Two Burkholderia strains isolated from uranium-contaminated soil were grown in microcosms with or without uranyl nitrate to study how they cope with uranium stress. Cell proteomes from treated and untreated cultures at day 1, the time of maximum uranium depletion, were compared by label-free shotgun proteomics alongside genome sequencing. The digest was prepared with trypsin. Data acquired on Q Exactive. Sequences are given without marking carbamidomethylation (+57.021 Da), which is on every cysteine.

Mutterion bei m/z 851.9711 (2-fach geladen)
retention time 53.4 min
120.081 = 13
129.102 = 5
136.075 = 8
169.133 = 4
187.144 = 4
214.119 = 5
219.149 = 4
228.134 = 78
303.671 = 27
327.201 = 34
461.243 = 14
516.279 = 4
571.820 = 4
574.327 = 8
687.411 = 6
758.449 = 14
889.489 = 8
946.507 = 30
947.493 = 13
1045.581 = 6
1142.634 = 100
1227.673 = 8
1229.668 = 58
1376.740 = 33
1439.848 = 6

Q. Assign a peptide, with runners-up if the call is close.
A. LNVFSPVGMALLGTQR [0.99]

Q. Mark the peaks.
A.
1142.634 y11
228.134 b2
1229.668 y12
327.201 b3
1376.740 y13
946.507 y9
758.449 y7
461.243 y4
120.081 imm. F
889.489 y8
574.327 y5
1045.581 y10
687.411 y6
214.119 int(NV)
571.820 y11++

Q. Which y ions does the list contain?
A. y4, y5, y6, y7, y8, y9, y10, y11, y12 and y13.

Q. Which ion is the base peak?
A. Ion y11 is the peak at m/z 1142.634: the last 11 residues (PVGMALLGTQR), charge 1+.

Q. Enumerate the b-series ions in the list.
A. b2 and b3.

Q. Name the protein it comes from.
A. Transcription elongation factor GreAB (WT26_30330, A0A1B4Q1N3, Burkholderia cepacia), residues 84 to 99 (shared; other genes: 13).